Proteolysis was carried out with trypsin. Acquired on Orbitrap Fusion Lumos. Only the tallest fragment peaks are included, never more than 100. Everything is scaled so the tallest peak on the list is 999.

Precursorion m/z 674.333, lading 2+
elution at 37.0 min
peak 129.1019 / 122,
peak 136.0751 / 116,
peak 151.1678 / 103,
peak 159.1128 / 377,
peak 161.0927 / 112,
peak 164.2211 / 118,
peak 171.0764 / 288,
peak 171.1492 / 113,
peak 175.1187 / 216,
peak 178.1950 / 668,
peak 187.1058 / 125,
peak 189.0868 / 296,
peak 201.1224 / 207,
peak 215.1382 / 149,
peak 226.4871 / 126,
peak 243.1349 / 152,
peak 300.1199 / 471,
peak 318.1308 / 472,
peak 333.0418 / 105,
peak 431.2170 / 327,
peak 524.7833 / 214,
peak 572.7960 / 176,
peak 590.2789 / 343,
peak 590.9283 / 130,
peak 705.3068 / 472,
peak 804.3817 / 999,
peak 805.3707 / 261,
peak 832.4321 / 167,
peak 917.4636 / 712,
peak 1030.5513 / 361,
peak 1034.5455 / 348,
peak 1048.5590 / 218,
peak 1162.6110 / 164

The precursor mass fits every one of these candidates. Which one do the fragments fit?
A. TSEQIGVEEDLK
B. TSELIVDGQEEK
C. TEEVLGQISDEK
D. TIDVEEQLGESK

Answer: B, TSELIVDGQEEK.

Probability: 99%
Fragment annotation: 590.28 = y5; 705.31 = y6; 804.38 = y7; 917.46 = y8; 1030.55 = y9; 189.09 = b2; 318.13 = b3; 431.22 = b4; 129.10 = y1-H2O; 171.08 = b2-H2O; 300.12 = b3-H2O; 161.09 = a2; 215.14 = internal-EL-CO; 243.13 = internal-EL